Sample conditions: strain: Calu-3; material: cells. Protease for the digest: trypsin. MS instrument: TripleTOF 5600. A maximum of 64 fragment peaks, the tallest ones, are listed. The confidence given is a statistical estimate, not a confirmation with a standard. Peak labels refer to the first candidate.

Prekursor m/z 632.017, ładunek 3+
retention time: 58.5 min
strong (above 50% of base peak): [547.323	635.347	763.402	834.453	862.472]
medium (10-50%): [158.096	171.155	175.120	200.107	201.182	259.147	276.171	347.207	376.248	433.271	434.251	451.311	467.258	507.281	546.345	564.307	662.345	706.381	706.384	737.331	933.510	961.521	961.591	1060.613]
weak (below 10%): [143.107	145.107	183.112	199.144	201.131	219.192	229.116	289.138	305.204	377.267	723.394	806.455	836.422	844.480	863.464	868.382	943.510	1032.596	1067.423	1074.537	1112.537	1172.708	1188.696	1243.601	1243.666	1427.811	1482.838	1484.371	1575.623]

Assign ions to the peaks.
m/z 175.120: y1 +R
m/z 276.171: y2 +T
m/z 347.207: y3 +A
m/z 547.323: y5 +LS
m/z 662.345: y6 +D
m/z 763.402: y7 +T
m/z 862.472: y8 +V
m/z 961.521: y9 +V
m/z 1060.613: y10 +V
m/z 376.248: b1 +(itraq8)-A
m/z 507.281: b2 +M
m/z 564.307: b3 +G
m/z 635.347: b4 +A
m/z 706.384: b5 +A
m/z 834.453: b6 +Q
m/z 933.510: b7 +V
m/z 1032.596: b8 +V
m/z 943.510: y9-H2O
m/z 806.455: a6
m/z 199.144: VV internal

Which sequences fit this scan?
{"(itraq8)-AMGAAQVVVTDLSATR": "99%"}

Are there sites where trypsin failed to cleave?
None.

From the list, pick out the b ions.
b1, b2, b3, b4, b5, b6, b7 and b8.

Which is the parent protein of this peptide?
Sorbitol dehydrogenase (SORD, Q00796), residues 194 to 209.

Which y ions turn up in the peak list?
y1, y2, y3, y5, y6, y7, y8, y9 and y10.